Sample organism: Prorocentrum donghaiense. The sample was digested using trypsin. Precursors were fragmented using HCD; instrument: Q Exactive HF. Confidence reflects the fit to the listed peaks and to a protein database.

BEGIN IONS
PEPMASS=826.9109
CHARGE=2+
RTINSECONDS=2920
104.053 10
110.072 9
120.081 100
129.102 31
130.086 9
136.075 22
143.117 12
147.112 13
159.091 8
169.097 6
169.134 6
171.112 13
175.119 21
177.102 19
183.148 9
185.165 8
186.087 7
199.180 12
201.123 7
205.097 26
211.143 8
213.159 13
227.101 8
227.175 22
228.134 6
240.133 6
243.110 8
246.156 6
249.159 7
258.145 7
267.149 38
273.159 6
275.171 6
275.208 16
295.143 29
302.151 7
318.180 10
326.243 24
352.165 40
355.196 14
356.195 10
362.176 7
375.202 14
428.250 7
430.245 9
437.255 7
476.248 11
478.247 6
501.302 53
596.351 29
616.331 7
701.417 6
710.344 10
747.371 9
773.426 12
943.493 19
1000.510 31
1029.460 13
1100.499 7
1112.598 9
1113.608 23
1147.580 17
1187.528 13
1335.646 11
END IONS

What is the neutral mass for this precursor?
From (m/z − 1.00728) × 2 we get 1651.807 Da.

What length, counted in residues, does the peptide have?
It has 15 residues.

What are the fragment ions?
147.11 -> y1 | 275.21 -> y2 | 501.30 -> y4 | 616.33 -> y5 | 747.37 -> y6 | 943.49 -> y8 | 1000.51 -> y9 | 1147.58 -> y10 | 1335.65 -> y12 | 205.10 -> b2 | 318.18 -> b3 | 375.20 -> b4 | 129.10 -> y1-H2O | 130.09 -> y1-NH3 | 177.10 -> a2 | 302.15 -> int LGM | 355.20 -> int PEK | 104.05 -> immonium M | 120.08 -> immonium F

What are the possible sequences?
GFLGMFGPVMDPEKK (confident, 99%)